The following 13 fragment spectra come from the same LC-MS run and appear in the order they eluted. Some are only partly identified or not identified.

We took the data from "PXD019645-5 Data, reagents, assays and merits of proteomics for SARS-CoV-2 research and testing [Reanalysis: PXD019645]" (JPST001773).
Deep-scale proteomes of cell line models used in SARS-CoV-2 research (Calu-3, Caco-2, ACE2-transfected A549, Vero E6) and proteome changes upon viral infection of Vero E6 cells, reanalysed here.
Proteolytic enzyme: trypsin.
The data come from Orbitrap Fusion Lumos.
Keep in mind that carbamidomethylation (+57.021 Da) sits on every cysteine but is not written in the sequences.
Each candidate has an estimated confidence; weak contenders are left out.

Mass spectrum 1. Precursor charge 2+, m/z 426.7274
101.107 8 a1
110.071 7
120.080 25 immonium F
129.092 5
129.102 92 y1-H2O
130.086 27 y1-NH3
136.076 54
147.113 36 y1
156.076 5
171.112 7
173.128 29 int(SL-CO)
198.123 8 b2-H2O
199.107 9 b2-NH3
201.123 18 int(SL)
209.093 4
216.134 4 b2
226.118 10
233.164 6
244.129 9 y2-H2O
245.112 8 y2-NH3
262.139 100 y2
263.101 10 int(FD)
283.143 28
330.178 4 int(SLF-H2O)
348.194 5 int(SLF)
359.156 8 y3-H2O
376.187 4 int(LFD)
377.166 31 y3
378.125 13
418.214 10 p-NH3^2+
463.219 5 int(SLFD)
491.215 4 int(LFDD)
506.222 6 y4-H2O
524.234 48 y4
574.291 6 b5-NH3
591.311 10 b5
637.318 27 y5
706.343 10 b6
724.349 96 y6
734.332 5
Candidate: KSLFDDK [99%]

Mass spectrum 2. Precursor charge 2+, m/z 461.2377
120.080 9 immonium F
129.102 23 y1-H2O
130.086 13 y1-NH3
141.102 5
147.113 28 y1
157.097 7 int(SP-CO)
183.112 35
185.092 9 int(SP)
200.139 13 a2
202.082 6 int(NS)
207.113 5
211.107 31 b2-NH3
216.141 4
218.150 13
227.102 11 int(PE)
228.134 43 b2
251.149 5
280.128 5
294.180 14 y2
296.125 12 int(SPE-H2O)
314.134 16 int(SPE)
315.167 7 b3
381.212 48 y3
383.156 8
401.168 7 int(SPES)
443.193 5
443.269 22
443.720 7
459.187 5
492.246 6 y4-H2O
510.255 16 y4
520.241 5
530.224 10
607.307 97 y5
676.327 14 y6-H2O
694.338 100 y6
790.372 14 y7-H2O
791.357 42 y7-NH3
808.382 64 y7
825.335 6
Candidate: LNSPESFK [99%]

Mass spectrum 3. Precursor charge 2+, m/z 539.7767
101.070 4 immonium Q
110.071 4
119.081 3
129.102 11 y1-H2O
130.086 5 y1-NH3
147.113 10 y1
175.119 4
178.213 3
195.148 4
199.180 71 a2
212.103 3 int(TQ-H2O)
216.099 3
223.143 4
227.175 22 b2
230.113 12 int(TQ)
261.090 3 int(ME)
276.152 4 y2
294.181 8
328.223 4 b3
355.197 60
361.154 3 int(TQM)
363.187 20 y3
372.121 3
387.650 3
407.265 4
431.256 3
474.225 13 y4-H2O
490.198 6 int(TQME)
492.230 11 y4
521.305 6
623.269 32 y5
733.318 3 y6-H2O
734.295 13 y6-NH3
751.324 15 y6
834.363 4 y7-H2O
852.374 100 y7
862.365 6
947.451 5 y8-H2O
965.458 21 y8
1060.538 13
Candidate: LLTQMESEK [99%]

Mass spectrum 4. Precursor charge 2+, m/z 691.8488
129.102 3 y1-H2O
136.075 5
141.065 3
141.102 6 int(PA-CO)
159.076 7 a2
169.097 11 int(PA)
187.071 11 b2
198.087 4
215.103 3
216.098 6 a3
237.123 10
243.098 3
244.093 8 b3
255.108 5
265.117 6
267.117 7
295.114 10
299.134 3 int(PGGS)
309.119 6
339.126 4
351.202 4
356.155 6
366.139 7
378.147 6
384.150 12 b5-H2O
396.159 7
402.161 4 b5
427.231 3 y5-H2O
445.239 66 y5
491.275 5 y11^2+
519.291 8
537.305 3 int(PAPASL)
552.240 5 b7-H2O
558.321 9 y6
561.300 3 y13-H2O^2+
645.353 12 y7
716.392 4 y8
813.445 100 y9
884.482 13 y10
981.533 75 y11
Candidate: GEGGTPAPASLPGGSK [99%]

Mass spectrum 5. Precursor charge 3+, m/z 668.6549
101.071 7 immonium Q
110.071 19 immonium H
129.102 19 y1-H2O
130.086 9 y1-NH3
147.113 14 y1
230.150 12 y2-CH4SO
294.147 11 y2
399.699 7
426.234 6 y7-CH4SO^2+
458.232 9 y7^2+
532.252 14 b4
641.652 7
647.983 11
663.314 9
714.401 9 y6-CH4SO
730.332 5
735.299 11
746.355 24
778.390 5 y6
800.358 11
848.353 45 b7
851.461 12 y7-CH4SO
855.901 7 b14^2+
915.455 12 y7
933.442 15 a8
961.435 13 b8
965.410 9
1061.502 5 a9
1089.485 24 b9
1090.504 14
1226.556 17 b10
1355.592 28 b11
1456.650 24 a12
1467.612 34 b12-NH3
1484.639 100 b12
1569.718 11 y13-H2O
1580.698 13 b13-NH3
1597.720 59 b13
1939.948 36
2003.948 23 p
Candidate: RPYDSDNLQHEELLM[Oxidation]K [99%]

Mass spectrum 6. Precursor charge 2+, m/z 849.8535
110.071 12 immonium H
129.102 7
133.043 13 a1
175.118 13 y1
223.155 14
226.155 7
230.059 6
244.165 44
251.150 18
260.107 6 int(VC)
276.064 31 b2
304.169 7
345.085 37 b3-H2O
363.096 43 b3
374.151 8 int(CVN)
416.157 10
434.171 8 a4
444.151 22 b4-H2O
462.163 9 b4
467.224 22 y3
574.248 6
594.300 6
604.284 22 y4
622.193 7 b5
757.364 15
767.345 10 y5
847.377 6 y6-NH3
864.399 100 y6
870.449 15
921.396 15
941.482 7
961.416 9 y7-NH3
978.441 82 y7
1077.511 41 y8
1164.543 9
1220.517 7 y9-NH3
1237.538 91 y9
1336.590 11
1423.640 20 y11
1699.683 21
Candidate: CDSVCVNPYHYER [99%]
Probable co-eluting peptide: HLATGNYLAAEENPSYKGDASDPK [z=3] - 244.165 y2 | 251.150 b2 | 594.300 b6 | 757.364 b7 | 870.449 b8 | 941.482 b9 | 1164.543 y11

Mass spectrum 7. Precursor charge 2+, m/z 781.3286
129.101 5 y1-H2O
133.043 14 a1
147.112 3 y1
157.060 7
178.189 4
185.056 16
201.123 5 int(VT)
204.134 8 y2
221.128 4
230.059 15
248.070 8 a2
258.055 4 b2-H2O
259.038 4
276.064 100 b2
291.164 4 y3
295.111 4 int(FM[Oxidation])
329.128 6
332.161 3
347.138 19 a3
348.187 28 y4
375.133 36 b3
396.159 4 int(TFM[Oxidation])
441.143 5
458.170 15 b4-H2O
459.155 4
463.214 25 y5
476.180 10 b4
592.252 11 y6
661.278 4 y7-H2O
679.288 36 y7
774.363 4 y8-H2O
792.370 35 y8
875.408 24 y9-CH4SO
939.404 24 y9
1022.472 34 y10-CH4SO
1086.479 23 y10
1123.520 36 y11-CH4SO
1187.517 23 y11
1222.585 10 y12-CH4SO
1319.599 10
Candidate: CDVTFM[Oxidation]LSEDGSGK [99%]

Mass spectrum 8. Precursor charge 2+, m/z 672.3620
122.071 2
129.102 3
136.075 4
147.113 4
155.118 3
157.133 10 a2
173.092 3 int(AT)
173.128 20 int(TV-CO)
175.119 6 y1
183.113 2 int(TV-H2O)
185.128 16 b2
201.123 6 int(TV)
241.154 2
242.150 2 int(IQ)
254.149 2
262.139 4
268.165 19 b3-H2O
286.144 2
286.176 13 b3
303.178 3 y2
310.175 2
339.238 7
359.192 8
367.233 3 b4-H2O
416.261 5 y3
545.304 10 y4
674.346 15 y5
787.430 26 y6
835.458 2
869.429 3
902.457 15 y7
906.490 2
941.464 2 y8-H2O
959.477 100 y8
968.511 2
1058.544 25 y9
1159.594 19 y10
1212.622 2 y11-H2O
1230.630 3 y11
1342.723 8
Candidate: LATVGDLEEIQR [99%]

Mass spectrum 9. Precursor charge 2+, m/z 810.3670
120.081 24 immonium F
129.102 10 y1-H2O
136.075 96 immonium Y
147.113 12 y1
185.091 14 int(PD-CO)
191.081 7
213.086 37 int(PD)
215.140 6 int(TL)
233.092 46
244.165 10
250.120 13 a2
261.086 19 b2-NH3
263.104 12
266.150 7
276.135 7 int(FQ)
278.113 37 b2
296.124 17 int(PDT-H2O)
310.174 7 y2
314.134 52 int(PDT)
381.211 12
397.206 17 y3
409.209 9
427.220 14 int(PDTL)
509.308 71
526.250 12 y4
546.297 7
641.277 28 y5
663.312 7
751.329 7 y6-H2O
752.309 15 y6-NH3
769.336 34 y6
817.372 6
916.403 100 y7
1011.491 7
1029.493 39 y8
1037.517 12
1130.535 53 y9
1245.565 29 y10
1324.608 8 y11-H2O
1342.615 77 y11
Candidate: YNPDTLFQDESYK [99%]

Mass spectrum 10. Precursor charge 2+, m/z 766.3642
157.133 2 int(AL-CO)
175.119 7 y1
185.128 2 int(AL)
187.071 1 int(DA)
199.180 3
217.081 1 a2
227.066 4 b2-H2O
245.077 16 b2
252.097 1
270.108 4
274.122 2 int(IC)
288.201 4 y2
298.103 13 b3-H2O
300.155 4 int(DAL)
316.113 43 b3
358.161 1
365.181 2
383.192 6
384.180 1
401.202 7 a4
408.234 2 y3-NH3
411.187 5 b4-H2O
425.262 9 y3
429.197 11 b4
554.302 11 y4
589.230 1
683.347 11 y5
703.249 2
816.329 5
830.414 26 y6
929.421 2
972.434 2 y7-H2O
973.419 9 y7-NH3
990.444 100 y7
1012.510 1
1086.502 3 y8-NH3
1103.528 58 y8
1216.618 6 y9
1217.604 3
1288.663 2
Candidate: EDALICFEEHIR [99%]

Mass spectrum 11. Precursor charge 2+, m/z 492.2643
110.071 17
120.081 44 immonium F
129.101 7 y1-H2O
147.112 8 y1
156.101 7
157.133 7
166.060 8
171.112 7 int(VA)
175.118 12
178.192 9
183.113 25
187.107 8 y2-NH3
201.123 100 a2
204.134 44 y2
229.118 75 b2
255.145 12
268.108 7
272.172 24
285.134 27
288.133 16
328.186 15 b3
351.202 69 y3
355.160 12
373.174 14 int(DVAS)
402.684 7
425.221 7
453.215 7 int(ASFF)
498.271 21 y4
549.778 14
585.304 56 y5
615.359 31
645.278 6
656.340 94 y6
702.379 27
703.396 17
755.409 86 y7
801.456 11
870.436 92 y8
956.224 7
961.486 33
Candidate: IDVASFFGK [99%]

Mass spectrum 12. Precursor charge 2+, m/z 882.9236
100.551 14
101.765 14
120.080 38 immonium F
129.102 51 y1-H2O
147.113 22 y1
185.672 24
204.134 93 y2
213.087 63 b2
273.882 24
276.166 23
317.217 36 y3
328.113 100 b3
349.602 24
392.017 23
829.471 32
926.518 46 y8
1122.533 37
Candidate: DPDINM[Oxidation]HPFFFALGK [99%]

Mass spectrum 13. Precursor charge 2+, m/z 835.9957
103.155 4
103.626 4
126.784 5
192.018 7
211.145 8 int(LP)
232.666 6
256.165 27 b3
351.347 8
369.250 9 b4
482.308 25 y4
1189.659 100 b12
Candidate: GVVLLPGIEVPDLPPR [60%] / anything else [40%]